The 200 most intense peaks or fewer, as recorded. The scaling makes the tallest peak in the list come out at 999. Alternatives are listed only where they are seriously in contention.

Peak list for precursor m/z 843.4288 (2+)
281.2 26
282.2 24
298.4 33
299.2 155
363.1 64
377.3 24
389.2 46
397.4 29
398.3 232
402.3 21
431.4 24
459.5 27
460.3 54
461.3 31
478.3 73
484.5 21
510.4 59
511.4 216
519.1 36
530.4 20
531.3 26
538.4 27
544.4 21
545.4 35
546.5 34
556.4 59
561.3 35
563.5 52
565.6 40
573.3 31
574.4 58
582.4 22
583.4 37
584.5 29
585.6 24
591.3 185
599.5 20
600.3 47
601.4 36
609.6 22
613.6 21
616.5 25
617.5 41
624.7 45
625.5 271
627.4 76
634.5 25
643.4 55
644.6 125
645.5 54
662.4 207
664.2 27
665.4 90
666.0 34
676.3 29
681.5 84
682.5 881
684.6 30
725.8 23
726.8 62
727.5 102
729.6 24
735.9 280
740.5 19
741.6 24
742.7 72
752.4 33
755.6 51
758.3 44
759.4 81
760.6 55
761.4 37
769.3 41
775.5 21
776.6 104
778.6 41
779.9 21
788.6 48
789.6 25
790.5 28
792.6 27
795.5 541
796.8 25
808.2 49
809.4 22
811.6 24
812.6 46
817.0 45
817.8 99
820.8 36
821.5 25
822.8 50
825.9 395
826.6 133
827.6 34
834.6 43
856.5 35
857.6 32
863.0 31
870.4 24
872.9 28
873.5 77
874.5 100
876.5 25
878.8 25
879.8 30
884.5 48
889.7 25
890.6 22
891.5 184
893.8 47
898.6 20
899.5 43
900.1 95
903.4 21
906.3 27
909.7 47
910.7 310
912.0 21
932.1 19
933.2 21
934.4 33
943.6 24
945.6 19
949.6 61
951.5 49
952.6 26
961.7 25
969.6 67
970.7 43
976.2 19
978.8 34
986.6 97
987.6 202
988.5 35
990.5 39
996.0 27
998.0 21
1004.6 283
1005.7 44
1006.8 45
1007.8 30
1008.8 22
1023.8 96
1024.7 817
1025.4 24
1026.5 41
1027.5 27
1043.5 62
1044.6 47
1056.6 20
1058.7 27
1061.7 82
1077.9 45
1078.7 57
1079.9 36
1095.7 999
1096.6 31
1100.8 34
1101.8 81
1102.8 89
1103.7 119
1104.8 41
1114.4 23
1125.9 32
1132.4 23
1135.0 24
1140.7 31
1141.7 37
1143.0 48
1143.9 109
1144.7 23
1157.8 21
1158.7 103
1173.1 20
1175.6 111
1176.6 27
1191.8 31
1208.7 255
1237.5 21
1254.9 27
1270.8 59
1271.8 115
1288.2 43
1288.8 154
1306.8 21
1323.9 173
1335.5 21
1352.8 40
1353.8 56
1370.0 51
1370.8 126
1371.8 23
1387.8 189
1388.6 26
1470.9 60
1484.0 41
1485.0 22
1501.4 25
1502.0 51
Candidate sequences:
#1 TNFDLANDLGNLVNR(+10.01): confident, 99%
Monoisotopic mass: 1684.8408 Da | Error: +1.3 ppm | Intensity explained: 54% | Bond coverage: 12 of 14 | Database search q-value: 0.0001 | Precursor neutral mass: 1684.843 Da | Order taken from the database: T1-N2, N14-R15
Explained peaks:
- y2, 299.2
- y3, 398.3
- y4, 511.4
- y5, 625.5
- y6, 682.5
- y7, 795.5
- y8, 910.7
- y9, 1024.7
- y10, 1095.7
- y11, 1208.7
- y12, 1323.9
- y13, 1470.9
- y13²⁺, 735.9
- b4, 478.3
- b5, 591.3
- b6, 662.4
- b8, 891.5
- b9, 1004.6
- b10, 1061.7
- b11, 1175.6
- b12, 1288.8
- b13, 1387.8
- y2-H2O, 281.2
- y6-NH3, 665.4
- y10-NH3, 1078.7
- y11-NH3, 1191.8
- b4-H2O, 460.3
- b5-NH3, 574.4
- b7-NH3, 759.4
- b8-NH3, 874.5
- b9-H2O, 986.6
- b9-NH3, 987.6
- b11-NH3, 1158.7
- b13-NH3, 1370.8
- b9-NH3 13C, 988.5
- b9 13C, 1005.7
- y10 13C, 1096.6
- b11 13C, 1176.6
- b13-NH3 13C, 1371.8

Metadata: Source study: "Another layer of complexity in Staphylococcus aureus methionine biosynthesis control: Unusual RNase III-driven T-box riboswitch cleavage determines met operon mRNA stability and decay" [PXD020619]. The sample was obtained from Staphylococcus aureus subsp. aureus str. Newman. The study examines how a T-box riboswitch and RNase III/RNase J-mediated RNA decay control the methionine biosynthesis operon metICFE-mdh in Staphylococcus aureus. For proteomics, bacteria grown in chemically defined medium without methionine were given methionine and sampled over time, both for label-free protein quantification and for protein half-life determination by a SILAC-style heavy/light arginine and lysine medium switch. Enzymatic digestion was performed using trypsin. Fragmentation method: CID. Low-resolution MS/MS; allow 0.5 m/z on fragment masses.